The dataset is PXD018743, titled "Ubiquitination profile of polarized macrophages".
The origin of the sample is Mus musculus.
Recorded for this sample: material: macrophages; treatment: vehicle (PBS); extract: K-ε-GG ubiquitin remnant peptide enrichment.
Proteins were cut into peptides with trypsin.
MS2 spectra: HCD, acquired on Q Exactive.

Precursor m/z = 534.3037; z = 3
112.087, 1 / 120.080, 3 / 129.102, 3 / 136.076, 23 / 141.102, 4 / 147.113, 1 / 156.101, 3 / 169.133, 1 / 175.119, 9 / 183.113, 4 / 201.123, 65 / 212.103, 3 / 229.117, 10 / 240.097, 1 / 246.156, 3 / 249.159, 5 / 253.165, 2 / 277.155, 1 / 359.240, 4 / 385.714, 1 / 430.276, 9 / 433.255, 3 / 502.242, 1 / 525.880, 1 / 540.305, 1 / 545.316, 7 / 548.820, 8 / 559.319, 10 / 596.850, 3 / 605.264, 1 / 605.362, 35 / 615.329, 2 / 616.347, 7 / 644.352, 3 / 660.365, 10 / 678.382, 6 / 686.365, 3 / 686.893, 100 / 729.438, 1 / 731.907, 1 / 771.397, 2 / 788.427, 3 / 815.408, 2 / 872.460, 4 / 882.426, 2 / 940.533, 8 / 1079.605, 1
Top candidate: DLYIRPNIAQK(+114.04)R
Confidence in the match: near certain, 99%
Error: +3.0 ppm
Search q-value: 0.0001
Neutral mass: 1599.889 Da
Stretches of unproven order: D1-L2, P6-N7, Q10-K11
Peak identities:
- 112.087: Imm-R-NH3
- 136.076: Imm-Y
- 175.119: y1
- 201.123: a2
- 212.103: int. PN
- 229.117: b2
- 249.159: int. LY-CO
- 277.155: int. LY
- 433.255: int. YIR
- 540.305: y8-NH3 2+
- 545.316: y3
- 548.820: y8 2+
- 596.850: y9-NH3 2+
- 605.362: y9 2+
- 616.347: y4
- 678.382: y10-NH3 2+
- 686.893: y10 2+
- 729.438: y5
- 872.460: b7
- 940.533: y7
- 1079.605: y8-NH3